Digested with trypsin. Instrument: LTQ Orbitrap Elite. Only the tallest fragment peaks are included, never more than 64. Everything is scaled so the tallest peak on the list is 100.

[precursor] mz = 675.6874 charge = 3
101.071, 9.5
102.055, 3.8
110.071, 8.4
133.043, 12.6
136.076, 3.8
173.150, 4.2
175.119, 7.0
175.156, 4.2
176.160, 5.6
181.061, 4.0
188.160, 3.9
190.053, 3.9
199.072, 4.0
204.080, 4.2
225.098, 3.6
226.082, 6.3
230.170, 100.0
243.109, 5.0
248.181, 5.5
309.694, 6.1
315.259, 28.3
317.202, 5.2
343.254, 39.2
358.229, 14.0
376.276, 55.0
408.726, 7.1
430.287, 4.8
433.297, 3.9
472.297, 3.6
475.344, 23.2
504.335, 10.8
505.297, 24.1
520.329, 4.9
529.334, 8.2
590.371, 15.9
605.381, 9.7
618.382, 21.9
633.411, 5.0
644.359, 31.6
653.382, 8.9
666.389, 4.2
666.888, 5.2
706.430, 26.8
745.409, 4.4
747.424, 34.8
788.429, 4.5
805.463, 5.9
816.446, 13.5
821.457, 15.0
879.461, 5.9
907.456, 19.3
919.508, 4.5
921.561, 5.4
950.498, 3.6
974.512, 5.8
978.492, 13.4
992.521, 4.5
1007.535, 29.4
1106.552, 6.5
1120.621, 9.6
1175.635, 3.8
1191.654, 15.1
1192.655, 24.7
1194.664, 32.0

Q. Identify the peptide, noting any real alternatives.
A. [+229.1629]-QFLEC[+57.0215]AQNQSDVK[+229.1629]
P(correct): 0.99
Lower-ranked matches: none in contention

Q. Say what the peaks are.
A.
  101.071 imm Q
  102.055 imm E
  133.043 imm C(cam)
  230.170 intact tag
  358.229 b(1)+
  376.276 y(1)+
  475.344 y(2)+
  505.297 b(2)+
  590.371 y(3)+
  618.382 b(3)+
  747.424 b(4)+
  788.429 y(5)-NH3+
  805.463 y(5)+
  879.461 a(5)+
  907.456 b(5)+
  919.508 y(6)+
  950.498 a(6)+
  978.492 b(6)+
  1106.552 b(7)+

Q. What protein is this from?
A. RCG21454 (Zbed5, A6J0P3), residues 123 to 135 (not unique: other genes encoding it, 3).